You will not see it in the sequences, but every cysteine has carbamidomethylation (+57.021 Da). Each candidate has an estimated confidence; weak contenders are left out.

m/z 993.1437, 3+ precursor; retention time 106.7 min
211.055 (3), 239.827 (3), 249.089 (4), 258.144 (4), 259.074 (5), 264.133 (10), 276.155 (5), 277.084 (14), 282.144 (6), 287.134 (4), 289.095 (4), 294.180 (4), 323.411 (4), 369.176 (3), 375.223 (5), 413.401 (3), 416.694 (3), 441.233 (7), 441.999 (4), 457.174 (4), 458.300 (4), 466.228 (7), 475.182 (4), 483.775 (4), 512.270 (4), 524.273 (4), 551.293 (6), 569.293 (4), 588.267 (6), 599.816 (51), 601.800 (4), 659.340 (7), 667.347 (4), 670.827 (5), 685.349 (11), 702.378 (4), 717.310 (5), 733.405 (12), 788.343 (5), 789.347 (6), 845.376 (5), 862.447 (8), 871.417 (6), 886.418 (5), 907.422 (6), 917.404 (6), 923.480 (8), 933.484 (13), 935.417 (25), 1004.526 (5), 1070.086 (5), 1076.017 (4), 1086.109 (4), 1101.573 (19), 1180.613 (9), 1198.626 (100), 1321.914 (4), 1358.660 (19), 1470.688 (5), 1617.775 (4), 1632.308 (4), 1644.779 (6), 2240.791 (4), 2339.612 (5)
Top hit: M[+15.9949]EPTIEAFPTTVSAQCPPAAEGTSLVEK (high, 99%)
Mods: oxidation on M1
Theoretical neutral mass: 2976.4096 Da
Mass error: -0.1 ppm
Share of listed intensity explained: 74%
Backbone bonds with an ion: 16 of 27
Source protein: Fetuin B (LOC115591718, A0A671VS13)
Position in protein: 553-580
Stretches of unproven order: M1-E2, P3-T4, P9-V12, S13-Q15, G22-L25, E27-K28
Fragment annotation:
249.089  a2
258.144  y2-H2O
259.074  b2-H2O
276.155  y2
277.084  b2
287.134  SAQ internal
289.095  QC internal
369.176  PAAE internal
375.223  y3
441.233  EPTI internal
457.174  b4-H2O
466.228  PPAAE internal
475.182  b4
512.270  PTIEA internal
524.273  b5-CH4SO
551.293  y11++
588.267  b5
599.816  y12++
659.340  PTIEAF internal
670.827  y13-H2O++
717.310  b6
733.405  y7
788.343  b7
862.447  y8
871.417  b8-CH4SO
907.422  a8
917.404  b8-H2O
933.484  y9
935.417  b8
1004.526  y10
1101.573  y11
1180.613  y12-H2O
1198.626  y12
1358.660  y13
1644.779  y16

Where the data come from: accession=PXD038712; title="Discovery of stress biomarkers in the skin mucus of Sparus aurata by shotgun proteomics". The sample is from Sparus aurata. Sample details: material: skin mucus; treatment: hypoxia. Protease used: trypsin. The instrument used was Q Exactive.